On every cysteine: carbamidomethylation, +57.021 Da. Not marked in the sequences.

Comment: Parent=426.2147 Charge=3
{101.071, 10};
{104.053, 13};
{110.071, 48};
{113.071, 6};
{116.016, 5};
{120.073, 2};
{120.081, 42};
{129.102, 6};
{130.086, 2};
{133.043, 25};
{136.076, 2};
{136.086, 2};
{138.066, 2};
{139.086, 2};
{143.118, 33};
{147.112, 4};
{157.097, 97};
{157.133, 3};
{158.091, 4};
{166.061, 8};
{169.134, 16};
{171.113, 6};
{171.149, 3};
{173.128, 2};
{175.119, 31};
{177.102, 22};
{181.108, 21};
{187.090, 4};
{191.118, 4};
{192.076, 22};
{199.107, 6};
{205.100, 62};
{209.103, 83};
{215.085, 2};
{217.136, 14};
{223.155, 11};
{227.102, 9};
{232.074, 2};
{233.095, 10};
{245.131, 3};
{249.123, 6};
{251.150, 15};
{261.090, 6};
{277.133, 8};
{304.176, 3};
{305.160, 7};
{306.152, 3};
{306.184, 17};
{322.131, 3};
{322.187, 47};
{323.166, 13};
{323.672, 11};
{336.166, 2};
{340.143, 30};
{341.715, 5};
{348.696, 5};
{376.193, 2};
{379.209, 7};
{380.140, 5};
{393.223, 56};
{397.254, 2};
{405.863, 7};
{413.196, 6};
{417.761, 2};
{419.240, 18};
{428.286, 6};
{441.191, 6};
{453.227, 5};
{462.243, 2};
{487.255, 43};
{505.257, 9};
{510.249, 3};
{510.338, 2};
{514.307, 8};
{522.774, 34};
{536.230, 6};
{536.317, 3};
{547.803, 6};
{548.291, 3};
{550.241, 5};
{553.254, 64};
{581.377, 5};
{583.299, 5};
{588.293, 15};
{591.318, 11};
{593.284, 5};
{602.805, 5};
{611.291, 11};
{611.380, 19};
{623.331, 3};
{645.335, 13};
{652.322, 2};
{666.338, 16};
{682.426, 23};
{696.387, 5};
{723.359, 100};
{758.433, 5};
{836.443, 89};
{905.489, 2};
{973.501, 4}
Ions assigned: {"175.119": "y1", "322.187": "y2", "393.223": "y3", "553.254": "y4", "277.133": "y4++", "666.338": "y5", "723.359": "y6", "836.443": "y7", "973.501": "y8", "487.255": "y8++", "522.774": "y9++", "588.293": "y10++", "233.095": "b2", "441.191": "b4", "611.291": "b6", "306.152": "b6++", "158.091": "y1-NH3", "304.176": "y2-H2O", "305.160": "y2-NH3", "376.193": "y3-NH3", "536.230": "y4-NH3", "215.085": "b2-H2O", "593.284": "b6-H2O", "205.100": "a2", "413.196": "a4", "583.299": "a6", "143.118": "int LG-CO", "171.113": "int LG", "181.108": "int AH-CO", "209.103": "int AH", "223.155": "int HL-CO", "232.074": "int CA", "251.150": "int HL", "340.143": "int MAH", "379.209": "int AHLG", "453.227": "int MAHL", "104.053": "M immonium", "110.071": "H immonium", "120.081": "F immonium", "133.043": "C(cam) immonium"}
Interpretation: TMAHLGLCAFR
Confidence in the match: 99%
Mods: only the fixed ones
Precursor error: +0.5 ppm
Share of listed intensity explained: 66%
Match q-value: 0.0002
Observed mass: 1275.622 Da
Residues the ladder does not order: none

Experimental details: The sample was digested using trypsin. Instrument: Q Exactive Plus.